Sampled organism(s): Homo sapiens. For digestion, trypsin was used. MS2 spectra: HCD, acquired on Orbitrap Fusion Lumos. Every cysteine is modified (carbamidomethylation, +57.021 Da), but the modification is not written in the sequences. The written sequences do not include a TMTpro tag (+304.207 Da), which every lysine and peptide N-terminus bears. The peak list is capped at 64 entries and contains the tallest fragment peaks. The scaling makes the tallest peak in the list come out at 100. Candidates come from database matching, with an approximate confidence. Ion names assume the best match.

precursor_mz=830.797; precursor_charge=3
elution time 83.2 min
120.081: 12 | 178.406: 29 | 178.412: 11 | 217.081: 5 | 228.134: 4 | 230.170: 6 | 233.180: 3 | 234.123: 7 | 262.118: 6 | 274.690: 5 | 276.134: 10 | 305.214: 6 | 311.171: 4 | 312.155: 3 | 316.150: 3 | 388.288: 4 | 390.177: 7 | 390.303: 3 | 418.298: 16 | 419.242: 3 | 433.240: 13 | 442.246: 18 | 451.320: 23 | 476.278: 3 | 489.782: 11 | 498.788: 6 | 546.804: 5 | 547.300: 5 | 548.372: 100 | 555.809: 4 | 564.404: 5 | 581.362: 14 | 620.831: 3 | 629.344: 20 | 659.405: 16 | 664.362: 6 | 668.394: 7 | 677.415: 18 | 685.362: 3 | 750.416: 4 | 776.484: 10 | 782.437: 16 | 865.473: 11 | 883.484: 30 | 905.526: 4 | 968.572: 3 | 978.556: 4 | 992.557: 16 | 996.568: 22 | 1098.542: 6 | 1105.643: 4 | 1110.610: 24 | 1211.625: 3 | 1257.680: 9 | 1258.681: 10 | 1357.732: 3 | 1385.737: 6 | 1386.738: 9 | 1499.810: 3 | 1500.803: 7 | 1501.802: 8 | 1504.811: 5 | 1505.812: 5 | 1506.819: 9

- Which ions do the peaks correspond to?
  120.081: F immonium
217.081: int(SE)
228.134: int(LN)
234.123: int(NF-CO)
262.118: int(NF)
274.690: y2^2
276.134: int(FQ)
305.214: whole tag
316.150: int(SEV)
390.177: int(NFQ)
390.303: a1
418.298: b1
451.320: y1
548.372: y2
581.362: b2
659.405: y3-H2O
668.394: b3
677.415: y3
776.484: y4
782.437: b4
865.473: b5-H2O
883.484: b5
905.526: y5
968.572: a6
978.556: b6-H2O
992.557: y6
996.568: b6
1105.643: y7
1110.610: b7
1257.680: b8
1258.681: b8 M+1
1385.737: b9
1386.738: b9 M+1

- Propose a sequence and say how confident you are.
  LYSNTLNFQISEVEPK [99%]